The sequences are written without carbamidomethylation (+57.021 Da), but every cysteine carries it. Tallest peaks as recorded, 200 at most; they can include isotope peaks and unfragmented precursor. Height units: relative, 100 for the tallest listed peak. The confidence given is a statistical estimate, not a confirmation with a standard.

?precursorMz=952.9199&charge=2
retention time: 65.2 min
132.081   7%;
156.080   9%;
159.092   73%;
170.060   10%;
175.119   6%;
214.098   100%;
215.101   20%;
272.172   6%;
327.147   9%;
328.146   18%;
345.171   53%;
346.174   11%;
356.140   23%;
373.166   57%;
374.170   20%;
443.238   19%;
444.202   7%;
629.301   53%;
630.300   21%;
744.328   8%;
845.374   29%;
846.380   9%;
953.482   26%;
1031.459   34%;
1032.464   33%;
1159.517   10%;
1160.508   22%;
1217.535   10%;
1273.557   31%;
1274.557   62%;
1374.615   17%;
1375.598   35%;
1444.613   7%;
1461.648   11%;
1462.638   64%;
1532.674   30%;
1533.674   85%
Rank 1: WWASTGGGAWTDGENGPR [99%]
Mods: none
Calculated mass: 1903.8238 Da
Precursor mass error: +0.8 ppm
Cleavages seen: 12 of 17
Order not shown by the fragments: G8-A9, G13-E14, N15-G16
Peak identities:
- 175.12: y1
- 272.17: y2
- 443.24: y4
- 629.30: y6
- 744.33: y7
- 845.37: y8
- 1031.46: y9
- 1159.52: y11
- 1273.56: y13
- 1374.62: y14
- 1461.65: y15
- 1532.67: y16
- 373.17: b2
- 444.20: b3
- 345.17: a2
- 159.09: imm W
- 346.17: a2 iso1
- 374.17: b2 iso1
- 630.30: y6 iso1
- 846.38: y8 iso1
- 1032.46: y9 iso1

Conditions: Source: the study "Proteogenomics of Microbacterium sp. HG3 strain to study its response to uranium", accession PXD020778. The sample under study is from Microbacterium sp. Sample conditions: strain: HG3. Peptides were produced with trypsin as the protease. Run on Q Exactive HF.